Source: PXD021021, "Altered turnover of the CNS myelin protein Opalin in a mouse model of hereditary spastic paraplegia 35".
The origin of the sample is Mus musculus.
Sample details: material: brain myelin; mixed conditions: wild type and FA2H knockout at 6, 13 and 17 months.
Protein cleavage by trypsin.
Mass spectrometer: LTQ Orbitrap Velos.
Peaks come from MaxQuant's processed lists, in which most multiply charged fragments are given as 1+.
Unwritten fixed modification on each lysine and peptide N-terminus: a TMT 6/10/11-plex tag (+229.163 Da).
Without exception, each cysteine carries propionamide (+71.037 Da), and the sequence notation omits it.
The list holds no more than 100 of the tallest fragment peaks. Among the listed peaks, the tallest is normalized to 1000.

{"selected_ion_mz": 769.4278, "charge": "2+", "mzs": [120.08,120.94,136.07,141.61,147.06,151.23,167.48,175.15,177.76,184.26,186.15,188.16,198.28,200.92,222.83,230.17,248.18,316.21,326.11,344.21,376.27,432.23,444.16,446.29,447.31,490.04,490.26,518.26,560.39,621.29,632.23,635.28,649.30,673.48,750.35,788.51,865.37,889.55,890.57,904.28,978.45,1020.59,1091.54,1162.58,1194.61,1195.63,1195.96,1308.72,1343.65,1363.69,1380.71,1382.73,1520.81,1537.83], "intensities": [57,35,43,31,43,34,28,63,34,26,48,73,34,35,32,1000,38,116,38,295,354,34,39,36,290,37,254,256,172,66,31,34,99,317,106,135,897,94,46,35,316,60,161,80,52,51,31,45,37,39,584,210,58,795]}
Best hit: NCMTDLLAK - 0.99
Modifications: only the fixed ones
Molecular formula: C60[13C]8H118N14[15N]2O19S2
Error: +0.1 ppm
Backbone bonds with an ion: 8 of 8
Protein match: Receptor expression-enhancing protein 5 (Reep5, Q60870)
Position in protein: 13-21
Precursor neutral mass: 1536.841 Da
Peaks accounted for:
376.27 → y1
447.31 → y2
560.39 → y3
673.48 → y4
788.51 → y5
889.55 → y6
1020.59 → y7
344.21 → b1
518.26 → b2
649.30 → b3
750.35 → b4
865.37 → b5
978.45 → b6
1091.54 → b7
1162.58 → b8
316.21 → a1
490.26 → a2
1537.83 → precursor
230.17 → intact tag